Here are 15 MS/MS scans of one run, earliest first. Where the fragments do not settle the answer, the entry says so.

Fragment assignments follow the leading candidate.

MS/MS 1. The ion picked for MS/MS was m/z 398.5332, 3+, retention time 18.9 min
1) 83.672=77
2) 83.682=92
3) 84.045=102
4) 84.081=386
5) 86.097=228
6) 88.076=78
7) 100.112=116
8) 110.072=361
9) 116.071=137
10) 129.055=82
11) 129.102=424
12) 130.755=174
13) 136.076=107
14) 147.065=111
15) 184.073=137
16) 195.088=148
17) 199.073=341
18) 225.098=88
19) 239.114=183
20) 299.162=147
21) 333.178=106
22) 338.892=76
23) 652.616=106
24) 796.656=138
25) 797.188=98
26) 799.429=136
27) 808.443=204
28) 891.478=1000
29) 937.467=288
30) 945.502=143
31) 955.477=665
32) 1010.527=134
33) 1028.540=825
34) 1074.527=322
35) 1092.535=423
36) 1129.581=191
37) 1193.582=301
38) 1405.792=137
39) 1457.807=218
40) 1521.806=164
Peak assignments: 955.48 y_7; 1092.54 y_8 +H; 239.11 b_2 +TH; 1028.54 b_8; 891.48 y_7-CH4SO; 937.47 y_7-H2O; 1074.53 y_8-H2O; 1010.53 b_8-H2O; 1193.58 prec; 86.10 Imm-L/I; 110.07 Imm-H; 136.08 Imm-Y
Call: THSNRIYRM[+15.9949]
Estimated probability: 90%
Modifications: oxidation on M9
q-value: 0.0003
Neutral mass: 1192.578 Da
Order taken from the database: S3-R8

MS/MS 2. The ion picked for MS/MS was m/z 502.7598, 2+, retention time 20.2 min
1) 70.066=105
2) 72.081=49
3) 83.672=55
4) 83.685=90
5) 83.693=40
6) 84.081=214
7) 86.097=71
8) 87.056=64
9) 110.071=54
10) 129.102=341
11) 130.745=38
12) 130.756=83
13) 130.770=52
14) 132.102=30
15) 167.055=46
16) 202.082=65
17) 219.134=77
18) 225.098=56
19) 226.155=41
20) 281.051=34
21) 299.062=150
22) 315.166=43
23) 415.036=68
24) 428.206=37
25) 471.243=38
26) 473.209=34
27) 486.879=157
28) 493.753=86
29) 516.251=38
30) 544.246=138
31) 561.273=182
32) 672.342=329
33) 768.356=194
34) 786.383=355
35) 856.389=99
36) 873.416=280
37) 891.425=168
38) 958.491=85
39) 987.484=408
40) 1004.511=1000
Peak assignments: 132.10 y_1 +L; 219.13 y_2 +S; 473.21 b_4; 544.25 b_5 +A; 672.34 b_6 +K; 786.38 b_7 +N; 873.42 b_8 +S; 315.17 y_3-H2O; 856.39 b_8-NH3; 428.21 b_8-H2O(2+); 516.25 a_5; 493.75 prec-H2O(2+); 1004.51 prec; 84.08 Imm-K-NH3; 86.10 Imm-L/I; 87.06 Imm-N
Call: SRDNAKNSL
Estimated probability: 99%
Modifications: none
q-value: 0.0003
Neutral mass: 1003.505 Da
Order taken from the database: S1-N4

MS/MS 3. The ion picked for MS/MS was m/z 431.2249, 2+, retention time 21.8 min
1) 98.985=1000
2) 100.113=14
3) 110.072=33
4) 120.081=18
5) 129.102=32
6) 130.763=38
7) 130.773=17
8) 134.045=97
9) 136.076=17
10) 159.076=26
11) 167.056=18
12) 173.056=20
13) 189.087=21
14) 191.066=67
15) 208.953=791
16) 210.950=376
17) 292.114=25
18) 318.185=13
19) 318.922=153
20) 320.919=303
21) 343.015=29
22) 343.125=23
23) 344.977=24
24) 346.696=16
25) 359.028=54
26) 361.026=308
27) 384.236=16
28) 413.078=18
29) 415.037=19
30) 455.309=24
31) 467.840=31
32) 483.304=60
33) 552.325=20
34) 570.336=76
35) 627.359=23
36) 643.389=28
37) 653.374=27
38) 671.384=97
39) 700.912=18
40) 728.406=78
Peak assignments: 134.05 y_1 +D; 191.07 y_2 +G; 292.11 y_3 +T; 384.24 b_3 +LRN; 483.30 b_4 +V; 570.34 b_5 +S; 671.38 b_6 +T; 728.41 b_7 +G; 173.06 y_2-H2O; 552.33 b_5-H2O; 653.37 b_6-H2O; 455.31 a_4; 643.39 a_6
Call: LRNVSTGD
Estimated probability: 90%
Modifications: none
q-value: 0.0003
Neutral mass: 860.435 Da
Order taken from the database: L1-N3

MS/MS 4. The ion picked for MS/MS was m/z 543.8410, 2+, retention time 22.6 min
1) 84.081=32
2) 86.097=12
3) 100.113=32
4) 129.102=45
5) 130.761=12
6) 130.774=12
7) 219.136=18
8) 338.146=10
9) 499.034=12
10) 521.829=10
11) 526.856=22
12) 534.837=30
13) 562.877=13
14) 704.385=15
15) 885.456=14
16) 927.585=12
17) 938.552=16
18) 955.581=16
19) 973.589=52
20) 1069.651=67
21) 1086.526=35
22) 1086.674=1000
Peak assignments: 955.58 b_8; 938.55 b_8-NH3; 927.59 a_8; 534.84 prec-H2O(2+); 1086.67 prec; 84.08 Imm-K-NH3; 86.10 Imm-L/I
Call: KRDRTKAVL
Estimated probability: 60%
Neutral mass: 1085.667 Da

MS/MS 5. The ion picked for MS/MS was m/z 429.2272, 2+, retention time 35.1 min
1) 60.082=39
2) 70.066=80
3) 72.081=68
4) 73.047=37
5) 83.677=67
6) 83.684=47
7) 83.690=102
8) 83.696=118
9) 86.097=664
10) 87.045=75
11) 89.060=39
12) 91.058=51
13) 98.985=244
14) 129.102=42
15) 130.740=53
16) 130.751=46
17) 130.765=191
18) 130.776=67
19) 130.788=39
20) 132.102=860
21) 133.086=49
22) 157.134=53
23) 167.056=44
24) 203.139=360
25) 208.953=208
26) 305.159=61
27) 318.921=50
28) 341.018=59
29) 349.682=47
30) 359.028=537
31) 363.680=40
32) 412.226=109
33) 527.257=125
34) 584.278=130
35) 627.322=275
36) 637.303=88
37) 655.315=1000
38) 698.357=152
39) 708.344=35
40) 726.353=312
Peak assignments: 132.10 y_1 +L; 203.14 y_2 +A; 412.23 b_4; 527.26 b_5 +D; 584.28 b_6 +G; 655.32 b_7 +A; 726.35 b_8 +A; 363.68 b_8(2+); 637.30 b_7-H2O; 708.34 b_8-H2O; 627.32 a_7; 698.36 a_8; 70.07 Imm-P; 86.10 Imm-L/I
Call: SRAPDGAAL
Estimated probability: 99%
Modifications: none
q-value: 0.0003
Neutral mass: 856.440 Da
Order taken from the database: S1-P4

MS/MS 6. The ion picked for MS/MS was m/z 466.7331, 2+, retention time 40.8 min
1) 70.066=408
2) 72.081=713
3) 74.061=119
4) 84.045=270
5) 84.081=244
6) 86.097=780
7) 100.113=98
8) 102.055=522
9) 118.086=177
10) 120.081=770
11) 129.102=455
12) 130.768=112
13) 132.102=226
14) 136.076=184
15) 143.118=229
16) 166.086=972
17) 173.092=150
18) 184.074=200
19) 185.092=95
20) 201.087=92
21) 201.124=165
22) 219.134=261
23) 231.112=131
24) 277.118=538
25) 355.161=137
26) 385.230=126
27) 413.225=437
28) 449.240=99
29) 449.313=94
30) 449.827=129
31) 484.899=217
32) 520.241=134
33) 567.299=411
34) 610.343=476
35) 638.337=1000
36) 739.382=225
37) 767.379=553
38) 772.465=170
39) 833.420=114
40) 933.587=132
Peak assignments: 166.09 y_1 +F; 520.24 y_5; 413.23 b_4; 567.30 b_6 +PG; 638.34 b_7 +A; 767.38 b_8 +E; 277.12 y_2-H2O; 385.23 a_4; 610.34 a_7; 739.38 a_8; 173.09 int AE-CO; 201.09 int AE; 355.16 int PGAE; 70.07 Imm-P; 84.05 Imm-E-H2O; 102.06 Imm-E; 120.08 Imm-F
Call: NRAAPGAEF
Estimated probability: 99%
Modifications: none
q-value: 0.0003
Neutral mass: 931.452 Da
Order taken from the database: N1-A4, P5-G6

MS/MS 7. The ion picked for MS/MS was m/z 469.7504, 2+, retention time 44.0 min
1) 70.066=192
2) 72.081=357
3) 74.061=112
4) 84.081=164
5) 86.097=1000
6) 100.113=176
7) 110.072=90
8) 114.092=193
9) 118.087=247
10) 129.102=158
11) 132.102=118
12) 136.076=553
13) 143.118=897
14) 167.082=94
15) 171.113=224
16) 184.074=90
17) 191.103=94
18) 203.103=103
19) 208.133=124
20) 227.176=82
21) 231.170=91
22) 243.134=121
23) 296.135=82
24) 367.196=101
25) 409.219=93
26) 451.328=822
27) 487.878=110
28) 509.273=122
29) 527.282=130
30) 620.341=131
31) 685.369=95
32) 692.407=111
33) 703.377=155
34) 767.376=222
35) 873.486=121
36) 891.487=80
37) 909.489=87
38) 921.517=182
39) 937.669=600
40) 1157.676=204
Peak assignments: 191.10 y_2 +TA; 296.14 b_3 +SHA; 409.22 b_4 +I; 70.07 Imm-P; 74.06 Imm-T; 86.10 Imm-L/I; 110.07 Imm-H
Call: SHAIPIETA
Estimated probability: 60%
Close rivals: TGPVGPPGASV 10%
Different peptides fit this precursor.
Neutral mass: 937.486 Da

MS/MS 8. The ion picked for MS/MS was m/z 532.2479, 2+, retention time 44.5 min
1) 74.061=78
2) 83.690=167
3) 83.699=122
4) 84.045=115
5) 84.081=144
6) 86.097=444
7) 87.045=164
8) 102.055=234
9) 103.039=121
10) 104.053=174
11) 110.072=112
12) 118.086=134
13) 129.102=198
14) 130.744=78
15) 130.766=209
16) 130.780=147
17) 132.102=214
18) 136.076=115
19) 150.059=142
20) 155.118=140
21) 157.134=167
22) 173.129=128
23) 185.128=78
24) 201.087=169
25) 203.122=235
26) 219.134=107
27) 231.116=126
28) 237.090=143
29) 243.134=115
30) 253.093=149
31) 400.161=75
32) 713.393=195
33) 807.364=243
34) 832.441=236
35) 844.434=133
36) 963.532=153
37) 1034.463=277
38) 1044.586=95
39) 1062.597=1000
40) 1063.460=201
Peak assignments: 150.06 y_1 +M; 237.09 y_2 +S; 253.09 b_2 +DH; 400.16 b_3 +F; 84.05 Imm-E-H2O; 84.08 Imm-K-NH3; 102.06 Imm-E; 104.05 Imm-M; 110.07 Imm-H
Call: DHFKAVESM
Estimated probability: 90%
Modifications: none
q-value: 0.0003
Neutral mass: 1062.481 Da
Order taken from the database: D1-H2, K4-E7

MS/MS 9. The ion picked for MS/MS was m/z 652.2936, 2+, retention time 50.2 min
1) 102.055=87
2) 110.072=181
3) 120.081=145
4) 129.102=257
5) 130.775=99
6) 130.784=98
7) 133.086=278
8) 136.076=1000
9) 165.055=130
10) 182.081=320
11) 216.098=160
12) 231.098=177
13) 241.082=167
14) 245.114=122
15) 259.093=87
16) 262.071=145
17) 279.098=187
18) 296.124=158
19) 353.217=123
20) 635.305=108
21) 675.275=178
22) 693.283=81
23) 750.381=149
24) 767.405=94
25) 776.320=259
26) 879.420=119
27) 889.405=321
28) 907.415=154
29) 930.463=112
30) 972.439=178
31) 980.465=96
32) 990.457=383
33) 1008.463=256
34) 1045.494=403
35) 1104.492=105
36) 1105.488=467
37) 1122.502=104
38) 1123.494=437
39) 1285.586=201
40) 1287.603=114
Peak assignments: 182.08 y_1 +Y; 296.12 y_2 +N; 767.41 y_6; 930.46 y_7 +Y; 1045.49 y_8 +D; 259.09 b_2 +EE; 693.28 b_5 +DYR; 907.42 b_7 +TL; 1008.46 b_8 +T; 1122.50 b_9 +N; 279.10 y_2-NH3; 750.38 y_6-NH3; 241.08 b_2-H2O; 675.28 b_5-H2O; 776.32 b_6-H2O; 889.41 b_7-H2O; 990.46 b_8-H2O; 1104.49 b_9-H2O; 1105.49 b_9-NH3; 102.06 a_1; 231.10 a_2; 879.42 a_7; 980.47 a_8; 216.10 int TN; 136.08 Imm-Y
Call: EEDYRTLTNY
Estimated probability: 99%
Modifications: none
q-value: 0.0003
Neutral mass: 1302.573 Da
Order taken from the database: T6-L7

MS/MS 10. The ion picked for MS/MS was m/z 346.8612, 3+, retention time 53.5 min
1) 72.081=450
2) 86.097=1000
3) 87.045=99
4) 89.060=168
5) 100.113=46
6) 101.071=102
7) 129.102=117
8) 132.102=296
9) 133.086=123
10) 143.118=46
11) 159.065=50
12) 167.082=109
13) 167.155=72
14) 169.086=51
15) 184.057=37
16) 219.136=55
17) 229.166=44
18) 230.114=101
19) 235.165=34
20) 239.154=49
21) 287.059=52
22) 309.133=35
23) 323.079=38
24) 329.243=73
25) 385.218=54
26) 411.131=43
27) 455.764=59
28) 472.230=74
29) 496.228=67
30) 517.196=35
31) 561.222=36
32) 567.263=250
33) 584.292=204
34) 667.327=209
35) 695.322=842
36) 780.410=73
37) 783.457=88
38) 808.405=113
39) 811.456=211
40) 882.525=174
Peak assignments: 132.10 y_1 +L; 496.23 b_4; 567.26 b_5 +A; 695.32 b_6 +Q; 808.41 b_7 +L; 667.33 a_6; 780.41 a_7; 72.08 Imm-V; 86.10 Imm-L/I; 101.07 Imm-Q
Call: RHDSAQLVL
Estimated probability: 99%
Modifications: none
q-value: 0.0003
Neutral mass: 1037.562 Da
Order taken from the database: R1-S4

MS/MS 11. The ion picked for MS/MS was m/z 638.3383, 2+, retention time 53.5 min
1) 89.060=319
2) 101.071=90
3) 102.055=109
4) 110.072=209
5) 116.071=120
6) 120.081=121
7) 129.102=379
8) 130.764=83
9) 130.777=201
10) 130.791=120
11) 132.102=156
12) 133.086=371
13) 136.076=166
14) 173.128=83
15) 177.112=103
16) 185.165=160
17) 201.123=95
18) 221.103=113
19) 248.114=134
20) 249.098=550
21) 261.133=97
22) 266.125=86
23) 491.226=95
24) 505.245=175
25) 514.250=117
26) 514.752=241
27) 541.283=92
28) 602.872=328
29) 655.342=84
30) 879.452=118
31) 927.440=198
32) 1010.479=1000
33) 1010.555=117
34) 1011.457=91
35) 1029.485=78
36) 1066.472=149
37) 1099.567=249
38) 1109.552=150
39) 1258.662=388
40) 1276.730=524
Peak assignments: 132.10 y_1 +L; 655.34 y_6; 1010.56 y_9 +IEI; 266.13 b_2 +QH; 879.45 y_8-H2O; 248.11 b_2-H2O; 249.10 b_2-NH3; 491.23 b_4-NH3; 927.44 b_8-NH3; 514.25 b_9-H2O(2+); 514.75 b_9-NH3(2+); 101.07 a_1; 102.06 Imm-E; 110.07 Imm-H
Call: QHIEIHEGTVL
Estimated probability: 90%
Modifications: none
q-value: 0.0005
Neutral mass: 1274.662 Da
Order taken from the database: Q1-H2, I3-I5, H6-V10

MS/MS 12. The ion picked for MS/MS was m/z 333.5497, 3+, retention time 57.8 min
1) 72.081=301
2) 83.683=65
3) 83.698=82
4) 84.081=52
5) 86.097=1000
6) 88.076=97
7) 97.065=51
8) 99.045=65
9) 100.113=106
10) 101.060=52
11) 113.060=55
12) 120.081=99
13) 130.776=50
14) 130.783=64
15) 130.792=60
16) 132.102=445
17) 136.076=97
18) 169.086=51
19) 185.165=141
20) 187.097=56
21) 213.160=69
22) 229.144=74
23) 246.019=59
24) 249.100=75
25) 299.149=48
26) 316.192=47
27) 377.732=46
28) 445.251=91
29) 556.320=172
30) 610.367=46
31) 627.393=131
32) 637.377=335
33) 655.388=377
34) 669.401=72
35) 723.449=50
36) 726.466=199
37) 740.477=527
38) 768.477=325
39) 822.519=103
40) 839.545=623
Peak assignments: 132.10 y_1 +L; 556.32 b_5; 655.39 b_6 +V; 768.48 b_7 +L; 213.16 y_2-H2O; 637.38 b_6-H2O; 627.39 a_6; 740.48 a_7; 72.08 Imm-V; 84.08 Imm-K-NH3; 86.10 Imm-L/I
Call: SRSPKVLVL
Estimated probability: 99%
Modifications: none
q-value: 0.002
Neutral mass: 997.627 Da
Order taken from the database: S1-K5

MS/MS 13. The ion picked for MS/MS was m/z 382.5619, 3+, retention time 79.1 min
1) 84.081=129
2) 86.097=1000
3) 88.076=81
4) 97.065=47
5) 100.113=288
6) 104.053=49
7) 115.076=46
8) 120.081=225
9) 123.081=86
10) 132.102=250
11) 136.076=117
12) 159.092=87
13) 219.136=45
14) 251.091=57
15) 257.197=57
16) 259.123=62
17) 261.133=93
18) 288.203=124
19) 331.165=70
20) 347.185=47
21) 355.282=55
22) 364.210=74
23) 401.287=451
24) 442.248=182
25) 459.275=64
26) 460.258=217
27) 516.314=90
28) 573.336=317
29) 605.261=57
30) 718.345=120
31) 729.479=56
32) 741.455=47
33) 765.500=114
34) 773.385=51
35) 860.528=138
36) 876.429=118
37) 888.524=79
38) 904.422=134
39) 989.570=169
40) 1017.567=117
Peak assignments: 132.10 y_1 +L; 288.20 y_2 +R; 401.29 y_3 +I; 516.31 y_4 +D; 1017.57 y_9; 460.26 b_4; 442.25 b_4-H2O; 573.34 prec(2+); 84.08 Imm-K-NH3; 86.10 Imm-L/I; 104.05 Imm-M
Call: KLMSLGDIRL
Estimated probability: 99%
Modifications: none
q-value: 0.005
Neutral mass: 1144.664 Da
Order taken from the database: L2-S4, L5-G6

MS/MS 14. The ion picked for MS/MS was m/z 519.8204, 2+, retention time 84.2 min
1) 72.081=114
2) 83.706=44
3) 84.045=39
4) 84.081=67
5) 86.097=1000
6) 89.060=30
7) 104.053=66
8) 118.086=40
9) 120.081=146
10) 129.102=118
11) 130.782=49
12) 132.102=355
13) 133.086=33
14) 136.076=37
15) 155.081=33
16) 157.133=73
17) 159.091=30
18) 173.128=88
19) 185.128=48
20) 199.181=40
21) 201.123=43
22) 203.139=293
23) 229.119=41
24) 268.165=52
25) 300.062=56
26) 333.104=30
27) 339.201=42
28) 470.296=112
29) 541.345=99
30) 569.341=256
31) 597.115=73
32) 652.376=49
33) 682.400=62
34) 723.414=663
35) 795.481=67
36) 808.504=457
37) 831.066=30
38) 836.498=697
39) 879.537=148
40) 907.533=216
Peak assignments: 132.10 y_1 +L; 203.14 y_2 +A; 470.30 y_5 +PGL; 569.34 b_5; 723.41 b_7 +PG; 836.50 b_8 +L; 907.53 b_9 +A; 185.13 y_2-H2O; 541.35 a_5; 808.50 a_8; 879.54 a_9; 155.08 int PG; 268.17 int GLP; 339.20 int PGLA; 84.05 Imm-E-H2O; 86.10 Imm-L/I
Call: ERLGLPGLAL
Estimated probability: 90%
Modifications: none
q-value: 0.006
Neutral mass: 1037.626 Da
Order taken from the database: E1-L5, P6-G7

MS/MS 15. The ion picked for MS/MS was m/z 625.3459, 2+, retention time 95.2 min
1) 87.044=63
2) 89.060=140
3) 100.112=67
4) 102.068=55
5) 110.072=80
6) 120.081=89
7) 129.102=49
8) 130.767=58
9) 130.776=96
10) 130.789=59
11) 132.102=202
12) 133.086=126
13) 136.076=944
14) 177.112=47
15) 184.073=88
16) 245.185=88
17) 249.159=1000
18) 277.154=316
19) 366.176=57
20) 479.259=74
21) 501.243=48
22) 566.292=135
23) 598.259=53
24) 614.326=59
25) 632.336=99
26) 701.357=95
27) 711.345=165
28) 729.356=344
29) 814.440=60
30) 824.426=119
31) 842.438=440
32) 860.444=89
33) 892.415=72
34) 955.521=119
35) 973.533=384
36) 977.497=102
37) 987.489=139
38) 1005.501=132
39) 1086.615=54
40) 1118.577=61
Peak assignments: 132.10 y_1 +L; 245.19 y_2 +L; 632.34 y_5 +HSY; 860.44 y_7 +DL; 973.53 y_8 +L; 1086.62 y_9 +L; 277.15 b_2 +YL; 842.44 b_7; 1005.50 b_8 +Y; 1118.58 b_9 +L; 614.33 y_5-H2O; 955.52 y_8-H2O; 824.43 b_7-H2O; 987.49 b_8-H2O; 249.16 a_2; 814.44 a_7; 366.18 int DLH; 479.26 int LDLH; 501.24 int LHSY; 110.07 Imm-H; 136.08 Imm-Y
Call: YLLDLHSYLL
Estimated probability: 99%
Modifications: none
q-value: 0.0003
Neutral mass: 1248.677 Da
Order taken from the database: D4-L5, H6-S7

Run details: Sample from Homo sapiens. Conditions of this sample: material: lung tumor tissue; clinical group: non-small cell lung carcinoma; extract: MHC class I immunoprecipitation (W6/32), eluted peptides. Undigested sample; no protease applied. Instrument = orbitrap.